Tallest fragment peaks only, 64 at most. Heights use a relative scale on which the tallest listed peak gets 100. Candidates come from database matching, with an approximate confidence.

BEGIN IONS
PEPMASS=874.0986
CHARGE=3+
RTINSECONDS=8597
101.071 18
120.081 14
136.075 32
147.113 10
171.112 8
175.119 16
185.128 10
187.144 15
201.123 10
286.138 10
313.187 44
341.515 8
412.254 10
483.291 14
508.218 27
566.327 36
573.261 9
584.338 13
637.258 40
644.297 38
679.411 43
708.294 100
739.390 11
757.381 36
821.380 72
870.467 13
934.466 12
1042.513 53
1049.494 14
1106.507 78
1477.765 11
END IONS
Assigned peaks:
imm. Q	101.071
internal VA	171.112
y1	175.119
b2	185.128
internal IS	201.123
internal IGD	286.138
b3	313.187
b4	412.254
b5	483.291
y4	508.218
b6-H2O	566.327
y5-CH4SO	573.261
b6	584.338
y5	637.258
y6-CH4SO	644.297
b7-H2O	679.411
y6	708.294
y7-CH4SO	757.381
y7	821.380
y8-CH4SO	870.467
y8	934.466
y10-CH4SO	1042.513
y9	1049.494
y10	1106.507
Sequence: IAQVATISANSDETIGDLIAEAM[Oxidation]DR 0.99
Formula: C108H182N30O43S
Precursor mass error: +1.6 ppm
Observed mass: 2619.274 Da

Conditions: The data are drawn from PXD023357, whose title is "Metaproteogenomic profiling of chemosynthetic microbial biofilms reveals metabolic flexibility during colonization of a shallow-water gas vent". Metaproteogenomic study of filamentous chemosynthetic microbial biofilms at a shallow-water CO2/H2S gas vent, comparing a young biofilm (grown 4 days on glass slides) with an established filament community on rocks. One sample of each stage was analysed by label-free metaproteomics, with metagenomes used for protein identification. The peptides result from digestion with trypsin.